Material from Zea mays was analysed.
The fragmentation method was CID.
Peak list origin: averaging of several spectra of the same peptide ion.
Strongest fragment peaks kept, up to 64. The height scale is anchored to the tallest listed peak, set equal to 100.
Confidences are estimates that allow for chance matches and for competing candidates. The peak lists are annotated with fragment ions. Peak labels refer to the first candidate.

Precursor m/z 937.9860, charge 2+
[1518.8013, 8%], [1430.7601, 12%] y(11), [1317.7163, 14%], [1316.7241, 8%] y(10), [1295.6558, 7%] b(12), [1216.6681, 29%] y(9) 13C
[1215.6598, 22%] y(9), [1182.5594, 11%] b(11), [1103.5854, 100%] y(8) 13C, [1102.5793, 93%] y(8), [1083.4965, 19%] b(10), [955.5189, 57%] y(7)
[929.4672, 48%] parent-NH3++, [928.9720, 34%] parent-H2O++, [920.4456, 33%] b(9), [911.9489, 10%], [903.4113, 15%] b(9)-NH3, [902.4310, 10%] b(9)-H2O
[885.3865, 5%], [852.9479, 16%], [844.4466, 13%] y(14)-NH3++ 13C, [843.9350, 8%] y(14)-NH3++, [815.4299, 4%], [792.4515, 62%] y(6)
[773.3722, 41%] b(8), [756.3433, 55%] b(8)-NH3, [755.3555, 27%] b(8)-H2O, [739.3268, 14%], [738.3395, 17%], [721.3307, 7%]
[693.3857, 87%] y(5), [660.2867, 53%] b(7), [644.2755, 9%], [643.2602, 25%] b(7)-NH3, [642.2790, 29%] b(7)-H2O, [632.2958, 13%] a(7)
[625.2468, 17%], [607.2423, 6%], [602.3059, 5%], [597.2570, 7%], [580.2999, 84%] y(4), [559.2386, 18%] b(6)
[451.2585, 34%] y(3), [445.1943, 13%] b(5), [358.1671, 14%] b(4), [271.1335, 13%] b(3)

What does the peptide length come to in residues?
Residues: 16.

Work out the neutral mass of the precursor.
1873.957 Da, found by subtracting 1.00728 from the m/z and multiplying the difference by 2.

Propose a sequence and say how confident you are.
1. GNVSSNTIFYVLEYLR: 99%